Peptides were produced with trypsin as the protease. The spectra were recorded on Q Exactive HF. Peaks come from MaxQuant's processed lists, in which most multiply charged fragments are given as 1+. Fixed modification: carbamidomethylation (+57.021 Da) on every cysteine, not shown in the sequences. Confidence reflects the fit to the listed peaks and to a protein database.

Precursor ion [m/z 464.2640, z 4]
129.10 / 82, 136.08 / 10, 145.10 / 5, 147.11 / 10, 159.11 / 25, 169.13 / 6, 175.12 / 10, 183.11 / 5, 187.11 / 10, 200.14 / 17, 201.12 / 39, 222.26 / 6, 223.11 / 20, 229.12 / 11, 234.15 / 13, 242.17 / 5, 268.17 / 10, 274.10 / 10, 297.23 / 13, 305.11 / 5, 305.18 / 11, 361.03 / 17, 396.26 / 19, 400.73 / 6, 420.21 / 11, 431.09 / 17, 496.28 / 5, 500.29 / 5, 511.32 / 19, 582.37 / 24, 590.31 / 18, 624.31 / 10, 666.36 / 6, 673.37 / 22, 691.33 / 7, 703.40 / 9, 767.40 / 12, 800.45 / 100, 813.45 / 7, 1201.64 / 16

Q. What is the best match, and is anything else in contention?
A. {"SVKPVAASDAKPLGLDASK": "99%"}

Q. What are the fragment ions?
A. y1-18 129.10; y1 147.11; a2 159.11; b2 187.11; internal AK 200.14; internal LD-28 201.12; internal LD 229.12; y2 234.15; internal PVA 268.17; internal ASD 274.10; y3 305.18; y8^2+ 400.73; y4 420.21; internal PLGLD 496.28; y10^2+ 500.29; b5 511.32; y6 590.31; y7 703.40; y8 800.45; y12 1201.64

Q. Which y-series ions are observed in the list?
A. y1, y2, y3, y4, y6, y7, y8, y10 and y12.